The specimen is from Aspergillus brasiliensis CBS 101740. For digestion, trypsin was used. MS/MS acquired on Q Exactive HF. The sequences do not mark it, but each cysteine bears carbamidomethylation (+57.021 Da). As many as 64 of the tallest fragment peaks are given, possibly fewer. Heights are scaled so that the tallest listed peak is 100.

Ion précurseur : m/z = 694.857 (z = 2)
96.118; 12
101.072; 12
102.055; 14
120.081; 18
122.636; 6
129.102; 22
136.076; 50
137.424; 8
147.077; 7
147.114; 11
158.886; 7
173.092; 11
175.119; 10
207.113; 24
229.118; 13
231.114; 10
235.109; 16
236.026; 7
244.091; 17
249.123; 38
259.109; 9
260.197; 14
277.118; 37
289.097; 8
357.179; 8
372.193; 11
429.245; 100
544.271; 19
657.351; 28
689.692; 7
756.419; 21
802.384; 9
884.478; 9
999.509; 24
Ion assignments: {"429.245": "y4", "249.123": "a2", "277.118": "b2", "657.351": "y6", "999.509": "y9", "129.102": "y1-H2O", "756.419": "y7", "544.271": "y5", "120.081": "immonium F", "244.091": "int. DQ", "102.055": "a1", "229.118": "int. ID", "101.072": "immonium Q", "372.193": "b3-H2O", "147.114": "y1", "259.109": "b2-H2O", "884.478": "y8", "357.179": "int. IDQ"}
Plausible peptides:
#1 EFIDQVIDPNAK (confident)
Mods: none; Molecular formula: C62H97N15O21; Monoisotopic mass: 1387.6983 Da; Matched intensity: 67%; Bonds covered: 8 of 11; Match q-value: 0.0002; Protein match: NAD-dependent epimerase/dehydratase domain-containing protein (ASPBRDRAFT_40890, A0A1L9UNK9); Position in protein: 309-320; Measured neutral mass: 1387.699 Da; Residues whose order the peaks leave open: E1-F2, P9-A11